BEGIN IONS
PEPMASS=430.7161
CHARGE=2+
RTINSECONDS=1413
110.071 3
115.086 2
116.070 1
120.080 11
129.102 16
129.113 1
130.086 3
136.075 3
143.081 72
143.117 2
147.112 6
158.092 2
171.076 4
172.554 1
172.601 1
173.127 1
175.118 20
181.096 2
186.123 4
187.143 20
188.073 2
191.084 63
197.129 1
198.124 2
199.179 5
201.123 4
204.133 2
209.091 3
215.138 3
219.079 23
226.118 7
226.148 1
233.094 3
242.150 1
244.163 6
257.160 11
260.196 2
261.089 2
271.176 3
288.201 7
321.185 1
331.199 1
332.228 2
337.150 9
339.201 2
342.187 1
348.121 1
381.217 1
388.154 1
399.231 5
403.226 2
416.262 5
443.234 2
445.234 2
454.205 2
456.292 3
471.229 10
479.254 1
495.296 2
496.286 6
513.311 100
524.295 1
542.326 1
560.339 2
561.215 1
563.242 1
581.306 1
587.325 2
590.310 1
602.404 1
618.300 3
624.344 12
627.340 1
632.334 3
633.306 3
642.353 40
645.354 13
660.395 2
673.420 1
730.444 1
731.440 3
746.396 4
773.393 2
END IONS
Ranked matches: {"SMEPQLR": "almost certain"}
Elemental formula: C35H61N11O12S
Calculated monoisotopic mass: 859.4222 Da
Intensity explained: 54%
Bonds covered: 6 of 6
From protein: mRNA turnover protein 4 homolog (MRTO4, Q9UKD2)
Position in protein: 148-154
Organism: Homo sapiens
Measured neutral mass: 859.418 Da
Specificity: one end was not made by the enzyme
Stretches of unproven order: none
Annotation: 129.113 is immonium R; 158.092 is y1-NH3+; 175.118 is y1+; 191.084 is a2+; 198.124 is int(PQ-CO); 219.079 is b2+; 226.118 is int(PQ); 233.094 is int(ME-CO); 242.150 is int(QL); 257.160 is y4++; 261.089 is int(ME); 271.176 is y2-NH3+; 288.201 is y2+; 339.201 is int(PQL); 348.121 is b3+; 399.231 is y3-NH3+; 416.262 is y3+; 496.286 is y4-NH3+; 513.311 is y4+; 624.344 is y5-H2O+; 642.353 is y5+; 773.393 is y6+

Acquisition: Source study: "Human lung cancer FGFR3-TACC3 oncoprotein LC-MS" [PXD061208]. The biological source of the sample is Homo sapiens. enzyme=trypsin. The peptide ions were fragmented by HCD; the mass spectrometer was Orbitrap Exploris 480.